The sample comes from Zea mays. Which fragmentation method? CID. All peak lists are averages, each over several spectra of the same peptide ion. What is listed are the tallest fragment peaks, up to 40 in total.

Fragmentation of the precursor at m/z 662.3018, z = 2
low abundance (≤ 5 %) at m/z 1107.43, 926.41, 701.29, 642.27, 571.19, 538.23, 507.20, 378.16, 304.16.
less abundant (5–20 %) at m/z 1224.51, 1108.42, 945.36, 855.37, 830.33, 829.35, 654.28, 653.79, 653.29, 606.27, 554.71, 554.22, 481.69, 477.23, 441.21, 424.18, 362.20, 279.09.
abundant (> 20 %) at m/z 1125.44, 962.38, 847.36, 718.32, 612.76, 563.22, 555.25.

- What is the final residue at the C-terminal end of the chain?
  R = arginine.

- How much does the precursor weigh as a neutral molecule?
  Mass (neutral) 1322.589 Da, computed as (m/z − 1.00728) × 2.

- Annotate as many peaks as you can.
  304.16  y(2)
441.21  y(3)
555.25  y(4)
718.32  y(5)
847.36  y(6)
424.18  y(6)++
962.38  y(7)
481.69  y(7)++
1125.44  y(8)
563.22  y(8)++
1224.51  y(9)
612.76  y(9)++
477.23  b(4)
606.27  b(5)
538.23  y(4)-NH3
701.29  y(5)-NH3
829.35  y(6)-H2O
830.33  y(6)-NH3
945.36  y(7)-NH3
1107.43  y(8)-H2O
1108.42  y(8)-NH3
554.22  y(8)-H2O++
554.71  y(8)-NH3++
653.29  parent-H2O++
279.09  internal YD
378.16  internal VYD
507.20  internal VYDE
571.19  internal YDEY
653.79  parent-H2O++ M+1
654.28  parent-H2O++ M+2

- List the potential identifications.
  VVYDEYNHER - 99%

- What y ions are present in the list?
  y2, y3, y4, y5, y6, y7, y8 and y9.

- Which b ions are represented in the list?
  b4 and b5.

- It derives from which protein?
  Cytochrome b-c1 complex subunit Rieske, mitochondrial (P49727), residues 92 to 101.